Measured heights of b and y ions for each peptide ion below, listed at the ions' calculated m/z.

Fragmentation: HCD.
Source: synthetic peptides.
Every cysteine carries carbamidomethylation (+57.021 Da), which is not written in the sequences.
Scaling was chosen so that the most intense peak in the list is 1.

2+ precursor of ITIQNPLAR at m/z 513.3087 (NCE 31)
175.119 (0.07) [y1+]
215.139 (0.44) [b2+]
228.650 (0.03) [y4++]
246.156 (0.07) [y2+]
328.223 (0.01) [b3+]
349.701 (0.06) [y6++]
359.240 (0.02) [y3+]
406.243 (0.06) [y7++]
456.293 (0.55) [y4+]
456.767 (0.02) [y8++]
570.325 (0.75) [b5+]
570.336 (0.75) [y5+]
698.394 (1.00) [y6+]
811.478 (0.91) [y7+]
912.526 (0.46) [y8+]

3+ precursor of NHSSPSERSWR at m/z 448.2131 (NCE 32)
175.119 (0.12) [y1+]
252.109 (0.17) [b2+]
302.669 (0.06) [y4++]
339.141 (0.01) [b3+]
361.198 (0.02) [y2+]
410.707 (0.01) [y6++]
448.230 (0.13) [y3+]
459.233 (0.16) [y7++]
502.749 (0.24) [y8++]
546.265 (1.00) [y9++]
614.794 (0.04) [y10++]

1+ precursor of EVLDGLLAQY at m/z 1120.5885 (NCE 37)
182.081 (0.10) [y1+]
229.118 (1.00) [b2+]
310.140 (0.15) [y2+]
342.202 (0.24) [b3+]
457.229 (0.08) [b4+]
514.251 (0.52) [b5+]
627.335 (0.24) [b6+]
740.419 (0.02) [b7+]